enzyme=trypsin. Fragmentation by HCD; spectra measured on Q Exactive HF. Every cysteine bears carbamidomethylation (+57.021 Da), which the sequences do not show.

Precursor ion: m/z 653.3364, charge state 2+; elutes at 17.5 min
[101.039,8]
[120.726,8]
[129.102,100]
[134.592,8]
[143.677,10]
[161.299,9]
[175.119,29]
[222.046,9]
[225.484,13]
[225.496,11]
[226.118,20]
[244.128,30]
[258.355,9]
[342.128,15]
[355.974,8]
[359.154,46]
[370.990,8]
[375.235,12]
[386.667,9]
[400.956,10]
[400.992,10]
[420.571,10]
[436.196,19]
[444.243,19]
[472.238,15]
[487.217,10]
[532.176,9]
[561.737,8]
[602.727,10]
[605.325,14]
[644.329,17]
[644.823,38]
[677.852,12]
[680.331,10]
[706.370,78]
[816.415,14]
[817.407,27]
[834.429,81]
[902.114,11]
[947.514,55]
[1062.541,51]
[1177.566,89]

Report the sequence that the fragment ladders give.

With m/z 653.3364 and charge 2+, the precursor has a neutral mass of 1304.658 Da.

y ions in order from the C-terminus, measured from water plus a proton (19.018):
y1 175.119: +156.101 = R
y3 375.235: +200.116 = tentatively L/I + S, or T + V, order unknown
y5 605.325: +230.090 = tentatively E + T, or M + V, order unknown
y6 706.370: +101.045 = T
y7 834.429: +128.059 = Q
y8 947.514: +113.085 = L/I
y9 1062.541: +115.027 = D
y10 1177.566: +115.025 = D
What is left from the last y ion to MH+: 128.10 = K

For the b series, read from the N-terminus and start from a proton (1.007):
b2 244.128: +243.121 = tentatively D + K, or G + W, or R + S, order unknown
b3 359.154: +115.026 = D
b4 472.238: +113.084 = L/I

So far the sequence reads KDDLQT<gap 230.090><gap 200.116>R, with masses in place of the unread parts. L is written for L/I.

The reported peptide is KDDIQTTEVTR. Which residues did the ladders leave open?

- TE: calculated 230.090, observed 230.090
- VT: calculated 200.116, observed 200.116
Calculated mass 1304.657 Da; observed 1304.658 Da.

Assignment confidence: 99%
Peak labels:
175.12: y1
375.24: y3
605.33: y5
706.37: y6
834.43: y7
947.51: y8
1062.54: y9
1177.57: y10
244.13: b2
359.15: b3
472.24: b4
816.42: y7-H2O
817.41: y7-NH3
226.12: b2-H2O
342.13: b3-NH3
444.24: a4
644.33: precursor-H2O 2+
644.82: precursor-NH3 2+